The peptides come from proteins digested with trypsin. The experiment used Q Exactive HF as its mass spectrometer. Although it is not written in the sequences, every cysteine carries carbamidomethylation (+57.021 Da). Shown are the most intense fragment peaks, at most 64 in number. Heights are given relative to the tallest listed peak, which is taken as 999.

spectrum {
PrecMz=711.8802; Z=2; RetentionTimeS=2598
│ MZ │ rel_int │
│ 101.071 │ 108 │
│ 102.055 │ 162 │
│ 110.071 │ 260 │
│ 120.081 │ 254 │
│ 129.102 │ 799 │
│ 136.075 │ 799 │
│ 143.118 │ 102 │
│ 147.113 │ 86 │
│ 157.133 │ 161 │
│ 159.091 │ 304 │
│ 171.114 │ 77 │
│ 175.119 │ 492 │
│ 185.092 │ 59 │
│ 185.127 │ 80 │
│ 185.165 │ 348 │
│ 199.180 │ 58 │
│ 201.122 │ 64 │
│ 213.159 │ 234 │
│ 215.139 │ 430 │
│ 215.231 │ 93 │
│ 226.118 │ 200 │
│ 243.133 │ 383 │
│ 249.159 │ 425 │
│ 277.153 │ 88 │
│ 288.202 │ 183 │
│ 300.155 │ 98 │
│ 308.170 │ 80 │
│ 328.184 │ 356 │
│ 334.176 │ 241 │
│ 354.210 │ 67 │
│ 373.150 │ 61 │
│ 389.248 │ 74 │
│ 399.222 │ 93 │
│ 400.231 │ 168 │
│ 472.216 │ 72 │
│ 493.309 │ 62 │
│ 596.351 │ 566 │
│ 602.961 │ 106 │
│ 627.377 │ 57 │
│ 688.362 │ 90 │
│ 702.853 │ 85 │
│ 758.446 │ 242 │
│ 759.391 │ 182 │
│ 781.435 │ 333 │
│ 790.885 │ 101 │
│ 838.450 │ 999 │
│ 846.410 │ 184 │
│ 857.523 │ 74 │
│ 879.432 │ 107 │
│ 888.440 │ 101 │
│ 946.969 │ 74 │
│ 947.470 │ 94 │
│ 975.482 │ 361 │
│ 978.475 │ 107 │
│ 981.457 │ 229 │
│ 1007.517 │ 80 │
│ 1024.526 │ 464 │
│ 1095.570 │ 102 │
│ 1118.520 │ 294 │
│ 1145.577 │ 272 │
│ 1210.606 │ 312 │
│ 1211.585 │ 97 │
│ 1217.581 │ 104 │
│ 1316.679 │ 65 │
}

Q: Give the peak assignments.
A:
y1	175.12
y4	400.23
y6	596.35
y8	781.44
y9	838.45
y10	1024.53
y11	1095.57
y12	1210.61
b2	213.16
b3	328.18
b4	399.22
y10-17	1007.52
a2	185.17
int(GPA)	226.12
int(LDA)	300.16
int(DAW)	373.15
imm(Q)	101.07
imm(W)	159.09

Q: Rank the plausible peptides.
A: VLDAWGGQPVGPAR, 0.99

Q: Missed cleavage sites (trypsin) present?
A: No site was missed.

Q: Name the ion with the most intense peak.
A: At m/z 838.450: y9, corresponding to the last 9 residues (GGQPVGPAR), charge 1+.

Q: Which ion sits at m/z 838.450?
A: Identity of m/z 838.450: y9 - the last 9 residues (GGQPVGPAR), charge 1+.